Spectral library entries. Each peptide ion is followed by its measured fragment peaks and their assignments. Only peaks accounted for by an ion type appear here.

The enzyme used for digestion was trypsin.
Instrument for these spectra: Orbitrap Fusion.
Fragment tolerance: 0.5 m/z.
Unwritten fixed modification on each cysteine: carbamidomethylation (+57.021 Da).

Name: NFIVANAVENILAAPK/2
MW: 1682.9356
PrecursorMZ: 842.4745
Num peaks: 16
315.29 48 y3
386.39 38 y4
499.41 37 y5
829.49 100 b8
855.64 48 y8
954.67 40 y9
1025.66 35 y10
1139.70 46 y11
1185.85 32 b11
1210.90 57 y12
1298.90 44 b12
1309.91 49 y13
1369.96 85 b13
1370.90 42 b13 M+1
1440.97 75 b14
1441.95 41 b14 M+1
Confidence in the match: confident

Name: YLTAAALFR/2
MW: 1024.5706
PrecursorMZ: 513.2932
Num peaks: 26
249.23 27 a2
277.23 22 b2
322.30 8 y2
375.33 2 y7^2
378.28 7 b3
379.31 2 b3 M+1
431.38 6 b4-H2O
432.33 2 b4-H2O M+1
435.38 9 y3
436.45 2 y3 M+1
449.37 4 b4
502.51 4 b5-H2O
503.43 1 b5-H2O M+1
504.40 100 p-H2O^2
506.40 16 y4
573.39 2 b6-H2O
577.46 17 y5
578.39 5 y5 M+1
591.43 5 b6
592.47 2 b6 M+1
648.48 13 y6
649.50 6 y6 M+1
704.49 6 b7
705.49 2 b7 M+1
749.58 78 y7
750.51 32 y7 M+1
Confidence in the match: confident

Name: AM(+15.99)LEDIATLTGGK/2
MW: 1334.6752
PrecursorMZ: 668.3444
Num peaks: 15
362.33 19 y4
475.48 17 y5
576.44 53 y6 or b5
632.94 59 y12^2
647.43 69 y7
659.40 100 p-H2O^2
689.43 17 b6
760.54 43 y8
761.51 17 y8 M+1
875.62 38 y9
876.58 20 y9 M+1
1004.65 36 y10
1005.67 23 y10 M+1
1117.79 65 y11
1118.74 39 y11 M+1
Confidence in the match: confident